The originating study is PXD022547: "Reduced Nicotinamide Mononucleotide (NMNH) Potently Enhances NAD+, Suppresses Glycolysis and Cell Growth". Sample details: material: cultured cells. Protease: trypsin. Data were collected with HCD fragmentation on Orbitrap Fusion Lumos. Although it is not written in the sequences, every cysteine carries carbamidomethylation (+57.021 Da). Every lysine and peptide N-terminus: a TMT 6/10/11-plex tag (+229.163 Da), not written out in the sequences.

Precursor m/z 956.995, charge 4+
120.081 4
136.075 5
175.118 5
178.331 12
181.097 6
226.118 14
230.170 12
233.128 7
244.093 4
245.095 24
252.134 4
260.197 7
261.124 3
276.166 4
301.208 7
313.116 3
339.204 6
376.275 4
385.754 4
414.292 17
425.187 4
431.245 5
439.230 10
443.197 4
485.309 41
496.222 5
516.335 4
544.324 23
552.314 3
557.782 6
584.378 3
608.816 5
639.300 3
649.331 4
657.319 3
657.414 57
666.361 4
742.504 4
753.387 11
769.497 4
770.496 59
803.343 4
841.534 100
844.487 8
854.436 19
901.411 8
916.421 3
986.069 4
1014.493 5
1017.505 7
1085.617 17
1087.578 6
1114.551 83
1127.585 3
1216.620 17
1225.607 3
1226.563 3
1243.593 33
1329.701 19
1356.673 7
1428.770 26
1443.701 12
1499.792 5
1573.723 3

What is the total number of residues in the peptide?
Residues: 33.

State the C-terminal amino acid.
That is arginine (R).

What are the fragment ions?
136.075 is immonium Y; 175.118 is y1; 230.170 is whole tag; 233.128 is internal PY-CO; 244.093 is internal NE; 245.095 is internal PM(+15.99); 261.124 is internal PY; 276.166 is y2; 431.245 is b2; 439.230 is y3; 443.197 is internal PM(+15.99)PT; 516.335 is a3; 544.324 is b3; 552.314 is y4; 557.782 is y9++; 649.331 is y5-NH3; 657.414 is b4; 666.361 is y5; 742.504 is a5; 753.387 is y6; 770.496 is b5; 841.534 is b6; 854.436 is y7; 1017.505 is y8; 1085.617 is b8; 1114.551 is y9; 1226.563 is y10-NH3; 1243.593 is y10; 1356.673 is y11; 1443.701 is y12

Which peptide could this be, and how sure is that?
NSLLIAPM(+15.99)PTASTAQILGNNESIEPYTSNIYTR - 0.99